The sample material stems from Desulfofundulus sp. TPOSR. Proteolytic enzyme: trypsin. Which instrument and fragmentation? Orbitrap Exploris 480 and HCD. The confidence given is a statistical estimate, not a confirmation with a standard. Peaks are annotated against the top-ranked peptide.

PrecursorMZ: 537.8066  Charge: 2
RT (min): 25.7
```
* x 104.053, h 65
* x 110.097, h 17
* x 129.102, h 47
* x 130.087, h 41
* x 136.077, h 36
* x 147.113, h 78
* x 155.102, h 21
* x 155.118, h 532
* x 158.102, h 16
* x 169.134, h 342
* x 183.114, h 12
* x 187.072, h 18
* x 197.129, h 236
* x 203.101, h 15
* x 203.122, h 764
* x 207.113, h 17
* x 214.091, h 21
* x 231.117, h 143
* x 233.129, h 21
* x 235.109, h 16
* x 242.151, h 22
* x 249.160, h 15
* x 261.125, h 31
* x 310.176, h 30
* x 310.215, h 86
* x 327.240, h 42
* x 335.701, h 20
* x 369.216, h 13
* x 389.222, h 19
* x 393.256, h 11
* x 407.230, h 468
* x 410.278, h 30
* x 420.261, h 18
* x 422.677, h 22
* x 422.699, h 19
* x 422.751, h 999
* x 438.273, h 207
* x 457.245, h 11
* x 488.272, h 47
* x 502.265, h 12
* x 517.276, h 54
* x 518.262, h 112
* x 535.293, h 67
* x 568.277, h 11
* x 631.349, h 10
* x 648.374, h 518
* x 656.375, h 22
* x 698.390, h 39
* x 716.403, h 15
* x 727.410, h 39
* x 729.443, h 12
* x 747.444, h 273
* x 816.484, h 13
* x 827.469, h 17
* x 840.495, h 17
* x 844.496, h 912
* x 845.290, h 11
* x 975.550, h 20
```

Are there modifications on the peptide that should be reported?
No, there is none to report.

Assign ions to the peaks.
104.053  imm M
129.102  y1-H2O
130.087  y1-NH3
136.077  imm Y
147.113  y1
169.134  int PV-CO
197.129  int PV
203.122  a2
231.117  b2
233.129  int PY-CO
242.151  int LQ
261.125  int PY
310.176  y2
310.215  int PVL
389.222  y3-H2O
407.230  y3
422.751  y7^2
438.273  int PVLQ
488.272  y8^2
502.265  int LQPY
517.276  y4-H2O
518.262  y4-NH3
535.293  y4
631.349  y5-NH3
648.374  y5
698.390  int PVLQPY
747.444  y6
827.469  y7-NH3
844.496  y7

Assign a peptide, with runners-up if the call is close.
  VMPVLQPYK, firm

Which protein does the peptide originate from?
3-deoxy-7-phosphoheptulonate synthase (aroF, A0A6N7INJ8, Desulfofundulus thermobenzoicus), residues 62 to 70 (shared; other genes: 1).

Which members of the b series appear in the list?
b2.

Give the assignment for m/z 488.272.
The signal at m/z 488.272 corresponds to y8^2, namely the last 8 residues (MPVLQPYK), charge 2+.